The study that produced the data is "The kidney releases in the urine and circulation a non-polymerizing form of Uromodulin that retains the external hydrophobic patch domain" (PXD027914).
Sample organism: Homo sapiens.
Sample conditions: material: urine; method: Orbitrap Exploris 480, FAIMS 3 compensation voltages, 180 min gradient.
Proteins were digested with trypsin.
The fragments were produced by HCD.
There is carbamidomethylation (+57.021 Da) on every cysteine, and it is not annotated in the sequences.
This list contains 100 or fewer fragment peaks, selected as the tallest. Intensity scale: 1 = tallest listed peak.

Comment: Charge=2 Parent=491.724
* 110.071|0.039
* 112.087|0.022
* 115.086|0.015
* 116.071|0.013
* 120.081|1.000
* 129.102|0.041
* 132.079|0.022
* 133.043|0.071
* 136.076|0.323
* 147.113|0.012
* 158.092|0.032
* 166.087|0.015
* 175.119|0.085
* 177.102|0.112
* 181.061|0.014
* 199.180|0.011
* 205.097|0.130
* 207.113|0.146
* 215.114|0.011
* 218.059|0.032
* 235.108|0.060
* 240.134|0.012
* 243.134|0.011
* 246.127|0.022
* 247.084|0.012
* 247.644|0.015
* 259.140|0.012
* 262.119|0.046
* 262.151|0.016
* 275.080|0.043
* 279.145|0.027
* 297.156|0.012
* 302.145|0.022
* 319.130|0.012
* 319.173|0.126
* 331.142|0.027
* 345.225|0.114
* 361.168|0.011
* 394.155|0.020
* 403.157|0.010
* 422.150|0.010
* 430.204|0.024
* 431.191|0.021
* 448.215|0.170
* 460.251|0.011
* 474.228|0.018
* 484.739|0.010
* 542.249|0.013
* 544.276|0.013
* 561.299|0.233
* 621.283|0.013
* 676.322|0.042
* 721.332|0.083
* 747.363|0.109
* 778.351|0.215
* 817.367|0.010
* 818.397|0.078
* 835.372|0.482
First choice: FGGCLEGSR (99%)
PTMs: only the fixed ones; Calculated mass: 981.4338 Da; Explained intensity: 71%; Cleavages seen: 8 of 8; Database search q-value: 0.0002; Protein match: Keratin, type II cytoskeletal 78 (KRT78, Q8N1N4); Measured neutral mass: 981.433 Da; Specificity: one end was not made by the enzyme
Labelled peaks:
imm. R-NH3: 112.087
imm. F: 120.081
imm. C(cam): 133.043
y1-NH3: 158.092
y1: 175.119
a2: 177.102
b2: 205.097
GC internal: 218.059
LE internal: 243.134
b3: 262.119
y2: 262.151
GGC internal: 275.080
y3-NH3: 302.145
y3: 319.173
GCL internal: 331.142
y6++: 361.168
a4: 394.155
b4: 422.150
y4-H2O: 430.204
y4-NH3: 431.191
y4: 448.215
y5-NH3: 544.276
y5: 561.299
y6: 721.332
y7: 778.351
y8-H2O: 817.367
y8: 835.372